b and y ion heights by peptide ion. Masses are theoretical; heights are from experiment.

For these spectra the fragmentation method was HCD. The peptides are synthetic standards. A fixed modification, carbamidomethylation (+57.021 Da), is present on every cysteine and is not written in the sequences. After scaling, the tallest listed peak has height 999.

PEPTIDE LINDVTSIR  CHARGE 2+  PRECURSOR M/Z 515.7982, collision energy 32
{175.119, 40} <y1>, {227.175, 150} <b2>, {341.218, 20} <b3>, {375.235, 40} <y3>, {456.245, 30} <b4>,
{459.256, 20} <y8 2+>, {476.283, 200} <y4>, {575.351, 200} <y5>, {690.378, 170} <y6>, {804.421, 999} <y7>,
{917.505, 80} <y8>

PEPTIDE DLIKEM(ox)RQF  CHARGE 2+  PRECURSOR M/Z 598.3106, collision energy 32
{166.086, 305} <y1>, {229.118, 925} <b2>, {342.202, 126} <b3>, {427.713, 641} <y6 2+>, {450.246, 116} <y3>,
{451.742, 63} <b7 2+>, {484.255, 505} <y7 2+>, {515.771, 84} <b8 2+>, {540.797, 200} <y8 2+>, {597.281, 294} <y4>,
{599.340, 126} <b5>, {726.324, 862} <y5>, {854.419, 999} <y6>, {967.503, 263} <y7>

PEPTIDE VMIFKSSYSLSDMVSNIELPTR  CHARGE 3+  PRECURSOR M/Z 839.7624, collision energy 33
{175.119, 210} <y1>, {231.116, 420} <b2>, {276.167, 80} <y2>, {344.200, 170} <b3>, {373.219, 500} <y3>,
{486.303, 380} <y4>, {615.346, 569} <y5>, {679.837, 120} <b12 2+>, {706.396, 80} <b6>, {728.430, 250} <y6>,
{842.473, 340} <y7>, {929.505, 999} <y8>, {956.491, 110} <b8>, {1028.573, 320} <y9>, {1043.523, 130} <b9>,
{1156.607, 100} <b10>, {1159.614, 180} <y10>, {1358.666, 230} <b12>, {1361.673, 120} <y12>, {1489.707, 100} <b13>